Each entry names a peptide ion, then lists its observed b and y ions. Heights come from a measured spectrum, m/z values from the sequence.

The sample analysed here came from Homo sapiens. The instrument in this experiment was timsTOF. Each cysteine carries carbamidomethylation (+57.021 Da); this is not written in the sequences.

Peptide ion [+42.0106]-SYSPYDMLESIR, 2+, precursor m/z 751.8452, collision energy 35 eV
mz=288.203 rel_int=5 annotation=y2
mz=293.113 rel_int=65 annotation=b2
mz=375.235 rel_int=10 annotation=y3
mz=380.145 rel_int=57 annotation=b3
mz=477.198 rel_int=10 annotation=b4
mz=504.278 rel_int=15 annotation=y4
mz=617.362 rel_int=21 annotation=y5
mz=640.261 rel_int=6 annotation=b5
mz=748.402 rel_int=22 annotation=y6
mz=755.288 rel_int=13 annotation=b6
mz=863.429 rel_int=28 annotation=y7
mz=886.329 rel_int=17 annotation=b7
mz=999.413 rel_int=7 annotation=b8
mz=1026.492 rel_int=13 annotation=y8
mz=1123.545 rel_int=100 annotation=y9
mz=1128.455 rel_int=6 annotation=b9
mz=1210.577 rel_int=22 annotation=y10
mz=1373.641 rel_int=6 annotation=y11

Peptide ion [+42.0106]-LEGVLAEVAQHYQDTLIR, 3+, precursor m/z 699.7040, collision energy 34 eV
mz=285.145 rel_int=33 annotation=b2
mz=342.166 rel_int=69 annotation=b3
mz=401.287 rel_int=24 annotation=y3
mz=441.234 rel_int=52 annotation=b4
mz=502.335 rel_int=16 annotation=y4
mz=523.275 rel_int=35 annotation=y8++
mz=554.318 rel_int=15 annotation=b5
mz=587.304 rel_int=30 annotation=y9++
mz=617.362 rel_int=30 annotation=y5
mz=622.823 rel_int=41 annotation=y10++
mz=625.356 rel_int=49 annotation=b6
mz=672.357 rel_int=25 annotation=y11++
mz=736.878 rel_int=19 annotation=y12++
mz=745.420 rel_int=30 annotation=y6
mz=754.398 rel_int=37 annotation=b7
mz=772.397 rel_int=41 annotation=y13++
mz=828.939 rel_int=97 annotation=y14++
mz=853.467 rel_int=17 annotation=b8
mz=878.473 rel_int=42 annotation=y15++
mz=906.984 rel_int=100 annotation=y16++
mz=908.484 rel_int=33 annotation=y7
mz=924.504 rel_int=12 annotation=b9
mz=971.505 rel_int=66 annotation=y17++
mz=1045.542 rel_int=22 annotation=y8
mz=1173.601 rel_int=13 annotation=y9
mz=1244.638 rel_int=16 annotation=y10
mz=1543.786 rel_int=21 annotation=y13

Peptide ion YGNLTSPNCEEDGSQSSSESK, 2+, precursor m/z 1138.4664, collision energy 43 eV
mz=335.135 rel_int=100 annotation=b3
mz=448.219 rel_int=51 annotation=b4
mz=636.299 rel_int=71 annotation=b6
mz=752.342 rel_int=28 annotation=y7
mz=847.394 rel_int=69 annotation=b8
mz=896.396 rel_int=69 annotation=y9
mz=1140.465 rel_int=82 annotation=y11
mz=1265.510 rel_int=42 annotation=b11
mz=1380.537 rel_int=42 annotation=b12

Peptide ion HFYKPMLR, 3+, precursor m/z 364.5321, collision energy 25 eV
mz=258.652 rel_int=93 annotation=y4++
mz=285.135 rel_int=52 annotation=b2
mz=288.203 rel_int=71 annotation=y2
mz=419.243 rel_int=100 annotation=y3
mz=448.198 rel_int=51 annotation=b3
mz=516.296 rel_int=67 annotation=y4
mz=576.293 rel_int=40 annotation=b4
mz=644.391 rel_int=69 annotation=y5
mz=807.455 rel_int=45 annotation=y6

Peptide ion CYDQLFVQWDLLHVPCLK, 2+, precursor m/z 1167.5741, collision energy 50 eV
mz=517.280 rel_int=82 annotation=y4
mz=567.187 rel_int=39 annotation=b4
mz=680.271 rel_int=54 annotation=b5
mz=753.408 rel_int=68 annotation=y6
mz=926.408 rel_int=66 annotation=b7
mz=1054.466 rel_int=100 annotation=b8

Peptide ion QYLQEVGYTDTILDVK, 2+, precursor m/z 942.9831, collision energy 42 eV
mz=246.181 rel_int=60 annotation=y2
mz=292.129 rel_int=75 annotation=b2
mz=361.208 rel_int=100 annotation=y3
mz=405.213 rel_int=81 annotation=b3
mz=474.292 rel_int=54 annotation=y4
mz=533.272 rel_int=51 annotation=b4
mz=587.376 rel_int=43 annotation=y5
mz=662.314 rel_int=52 annotation=b5
mz=688.424 rel_int=35 annotation=y6
mz=761.383 rel_int=33 annotation=b6
mz=803.451 rel_int=33 annotation=y7
mz=818.404 rel_int=38 annotation=b7
mz=904.499 rel_int=39 annotation=y8
mz=981.468 rel_int=19 annotation=b8
mz=1067.562 rel_int=41 annotation=y9
mz=1124.583 rel_int=23 annotation=y10
mz=1197.542 rel_int=54 annotation=b10
mz=1223.652 rel_int=46 annotation=y11
mz=1298.590 rel_int=16 annotation=b11
mz=1352.694 rel_int=19 annotation=y12
mz=1411.674 rel_int=15 annotation=b12
mz=1480.753 rel_int=54 annotation=y13
mz=1593.837 rel_int=21 annotation=y14